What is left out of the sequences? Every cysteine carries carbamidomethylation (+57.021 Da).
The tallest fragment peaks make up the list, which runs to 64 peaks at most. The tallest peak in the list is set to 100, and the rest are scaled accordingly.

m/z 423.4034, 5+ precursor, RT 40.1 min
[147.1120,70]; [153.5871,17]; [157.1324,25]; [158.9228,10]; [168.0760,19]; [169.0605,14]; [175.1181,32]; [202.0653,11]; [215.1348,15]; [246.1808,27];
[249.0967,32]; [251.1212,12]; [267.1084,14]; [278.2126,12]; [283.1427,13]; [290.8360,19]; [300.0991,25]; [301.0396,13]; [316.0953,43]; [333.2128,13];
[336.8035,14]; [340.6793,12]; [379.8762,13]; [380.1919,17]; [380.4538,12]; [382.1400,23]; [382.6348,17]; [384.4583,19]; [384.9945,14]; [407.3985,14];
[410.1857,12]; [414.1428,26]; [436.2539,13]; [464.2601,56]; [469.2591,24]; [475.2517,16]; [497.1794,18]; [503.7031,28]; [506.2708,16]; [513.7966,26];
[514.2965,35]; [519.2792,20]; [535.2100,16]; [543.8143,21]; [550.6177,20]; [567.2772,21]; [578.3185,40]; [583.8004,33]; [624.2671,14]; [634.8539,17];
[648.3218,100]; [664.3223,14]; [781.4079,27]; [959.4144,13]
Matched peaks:
147.11 → y1
246.18 → y2
333.21 → y3
290.84 → y7 3+
464.26 → y8 2+
513.80 → y9 2+
578.32 → y10 2+
634.85 → y11 2+
469.26 → y12 3+
550.62 → y14 3+
168.08 → b2-H2O
169.06 → b2-NH3
316.10 → b3-NH3
414.14 → b7-H2O 2+
535.21 → b9-H2O 2+
380.19 → internal-EHI
Putative peptide: QGM(+15.99)MDEHIEVGHRFPSVK
Conf.: likely
Alternatives: QGMM(+15.99)DEHIEVGHRFPSVK [long shot]
The site of the modification is ambiguous.
Species: Nitrospira moscoviensis

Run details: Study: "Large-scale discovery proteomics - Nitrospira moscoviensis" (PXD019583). The sample derives from Nitrospira moscoviensis. Soluble proteins: bead/sonication lysis, TCA precipitation, urea, DTT/IAM, trypsin, high pH RP fractionation (8 fractions). Membranes: French press, ultracentrifugation, DDM solubilisation, LysC/trypsin/chymotrypsin digests, Oasis HLB. Nano-LC DDA on Q Exactive Plus, duplicate injections. Experimental condition: run type: fraction series; strain: M-1; genome: NZ_CP011801.1; material: cells; medium: NOB mineral salts medium with nitrite; setting: membrane bioreactor, steady state; extract: soluble protein fraction, high pH reversed-phase fractionated; fraction: high pH fraction 5. The protease here was trypsin.